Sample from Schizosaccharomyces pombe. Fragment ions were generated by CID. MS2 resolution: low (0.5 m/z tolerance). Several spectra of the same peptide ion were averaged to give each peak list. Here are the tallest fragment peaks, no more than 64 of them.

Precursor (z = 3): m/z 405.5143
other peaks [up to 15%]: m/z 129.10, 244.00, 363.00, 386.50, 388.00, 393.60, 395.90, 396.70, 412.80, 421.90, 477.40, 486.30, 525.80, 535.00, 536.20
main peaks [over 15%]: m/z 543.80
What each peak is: {"543.80": "y9 2+", "477.40": "y8-H2O 2+"}
Leading candidate: GADEEQVDHSK (0.99)
Formula: C48H75N15O22; Backbone bonds with an ion: 1 of 10